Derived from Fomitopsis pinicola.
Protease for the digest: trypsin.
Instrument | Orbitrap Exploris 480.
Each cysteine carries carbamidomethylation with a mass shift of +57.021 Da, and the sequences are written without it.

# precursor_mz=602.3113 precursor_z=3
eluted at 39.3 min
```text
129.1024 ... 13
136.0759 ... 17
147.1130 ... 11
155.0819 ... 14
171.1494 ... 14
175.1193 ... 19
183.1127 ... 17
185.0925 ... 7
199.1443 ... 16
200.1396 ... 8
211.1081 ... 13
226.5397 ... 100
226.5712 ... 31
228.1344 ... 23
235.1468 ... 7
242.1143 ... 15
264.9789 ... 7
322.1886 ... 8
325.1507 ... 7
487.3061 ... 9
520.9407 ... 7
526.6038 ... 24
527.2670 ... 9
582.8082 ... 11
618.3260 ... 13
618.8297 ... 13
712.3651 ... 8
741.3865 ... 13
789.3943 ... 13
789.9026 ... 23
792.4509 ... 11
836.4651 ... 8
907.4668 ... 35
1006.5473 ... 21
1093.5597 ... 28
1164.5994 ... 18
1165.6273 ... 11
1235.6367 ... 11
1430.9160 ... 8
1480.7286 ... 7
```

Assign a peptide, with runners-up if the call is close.
LNPGSTAASVDENKVFR
Conf.: secure, 99%
Runners-up: nothing close

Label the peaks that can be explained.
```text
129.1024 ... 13 unknown
136.0759 ... 17 unknown
147.1130 ... 11 unknown
155.0819 ... 14 unknown
171.1494 ... 14 unknown
175.1193 ... 19 y1
183.1127 ... 17 unknown
185.0925 ... 7 unknown
199.1443 ... 16 unknown
200.1396 ... 8 a2
211.1081 ... 13 b2-NH3
226.5397 ... 100 unknown
226.5712 ... 31 unknown
228.1344 ... 23 b2
235.1468 ... 7 unknown
242.1143 ... 15 internal-PGS
264.9789 ... 7 unknown
322.1886 ... 8 y2
325.1507 ... 7 unknown
487.3061 ... 9 unknown
520.9407 ... 7 unknown
526.6038 ... 24 y15+++
527.2670 ... 9 unknown
582.8082 ... 11 y10++
618.3260 ... 13 y11++
618.8297 ... 13 y11++ isotope
712.3651 ... 8 b8
741.3865 ... 13 unknown
789.3943 ... 13 y15++
789.9026 ... 23 y15++ isotope
792.4509 ... 11 y6
836.4651 ... 8 unknown
907.4668 ... 35 y7
1006.5473 ... 21 y8
1093.5597 ... 28 y9
1164.5994 ... 18 y10
1165.6273 ... 11 unknown
1235.6367 ... 11 y11
1430.9160 ... 8 unknown
1480.7286 ... 7 y14
```